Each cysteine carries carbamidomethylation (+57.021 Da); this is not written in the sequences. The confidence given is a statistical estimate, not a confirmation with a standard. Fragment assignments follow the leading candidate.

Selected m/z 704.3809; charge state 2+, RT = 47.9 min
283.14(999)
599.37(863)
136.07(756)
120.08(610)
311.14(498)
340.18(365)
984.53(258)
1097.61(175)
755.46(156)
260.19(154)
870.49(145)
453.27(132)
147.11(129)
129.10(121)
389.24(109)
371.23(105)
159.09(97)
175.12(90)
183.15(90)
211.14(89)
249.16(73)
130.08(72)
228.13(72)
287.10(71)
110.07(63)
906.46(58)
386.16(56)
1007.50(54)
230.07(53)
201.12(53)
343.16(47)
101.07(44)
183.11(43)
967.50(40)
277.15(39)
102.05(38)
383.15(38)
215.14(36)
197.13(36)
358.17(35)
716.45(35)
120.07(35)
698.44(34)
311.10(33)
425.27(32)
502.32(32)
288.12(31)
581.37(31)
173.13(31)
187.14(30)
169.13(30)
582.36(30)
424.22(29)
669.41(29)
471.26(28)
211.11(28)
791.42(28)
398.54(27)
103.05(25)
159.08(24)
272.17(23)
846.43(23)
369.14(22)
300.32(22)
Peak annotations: 147.11 -> y(1) +K, 260.19 -> y(2) +I, 389.24 -> y(3) +E, 502.32 -> y(4) +I, 599.37 -> y(5) +P, 698.44 -> y(6) +V, 755.46 -> y(7) +G, 870.49 -> y(8) +D, 984.53 -> y(9) +N, 1097.61 -> y(10) +L, 311.14 -> b(2) +FY, 424.22 -> b(3) +L, 129.10 -> y(1)-H2O, 130.08 -> y(1)-NH3, 371.23 -> y(3)-H2O, 581.37 -> y(5)-H2O, 967.50 -> y(9)-NH3, 283.14 -> a(2), 169.13 -> internal VP-CO, 183.15 -> internal PI-CO, 197.13 -> internal VP, 211.14 -> internal PI, 228.13 -> internal LN, 230.07 -> internal ND, 249.16 -> internal YL-CO, 277.15 -> internal YL, 287.10 -> internal NDG, 340.18 -> internal PIE, 343.16 -> internal LND, 386.16 -> internal NDGV, 453.27 -> internal PIEI, 102.05 -> imm E, 120.08 -> imm F, 136.07 -> imm Y
Peptide matches:
* FYLNDGVPIEIK	near certain, 99%
PTMs: none
Molecular formula: C67H102N14O19
Theoretical neutral mass: 1406.7446 Da
Backbone bonds with an ion: 10 of 11
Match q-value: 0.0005

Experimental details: Proteins were subjected to digestion with trypsin. Mass spectrometer used: Q Exactive HF-X.